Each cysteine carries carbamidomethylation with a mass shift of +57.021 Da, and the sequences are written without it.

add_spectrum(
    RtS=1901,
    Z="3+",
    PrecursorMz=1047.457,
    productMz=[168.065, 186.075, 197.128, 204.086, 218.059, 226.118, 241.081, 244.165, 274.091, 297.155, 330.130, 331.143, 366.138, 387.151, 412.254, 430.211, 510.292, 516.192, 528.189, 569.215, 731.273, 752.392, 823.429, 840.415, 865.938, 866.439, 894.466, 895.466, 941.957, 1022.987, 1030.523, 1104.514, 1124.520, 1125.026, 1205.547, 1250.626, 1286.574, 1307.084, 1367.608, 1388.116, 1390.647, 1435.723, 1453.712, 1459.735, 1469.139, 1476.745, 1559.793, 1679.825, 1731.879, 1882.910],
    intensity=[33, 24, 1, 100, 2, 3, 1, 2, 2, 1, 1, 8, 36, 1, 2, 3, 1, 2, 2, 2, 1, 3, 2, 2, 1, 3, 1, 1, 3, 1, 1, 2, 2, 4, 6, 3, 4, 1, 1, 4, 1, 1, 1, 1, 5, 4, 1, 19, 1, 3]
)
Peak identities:
ion	m/z
b2 +CG	218.059
b3 +L	331.143
b4 +V	430.211
y9-NH3	1030.523
HexNAc-2H2O oxonium	168.065
HexNAc-H2O oxonium	186.075
HexNAc oxonium	204.086
HexHexNAc oxonium	366.138
Hex2HexNAc oxonium	528.189
Y1 2+	840.415
Y2 2+	941.957
Y3 2+	1022.987
Y0	1476.745
Y1	1679.825
Y2	1882.910
internal VP	197.128
internal PVLAE	510.292
Top hit: CGLVPVLAENYN(HexNAc5Hex4)K - 90%
Chemical formula: C129H210N22O65S | Monoisotopic mass: 3139.3524 Da | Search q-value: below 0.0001 | Observed mass: 3139.349 Da

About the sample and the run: The sample was digested using trypsin. Dissociation method: HCD.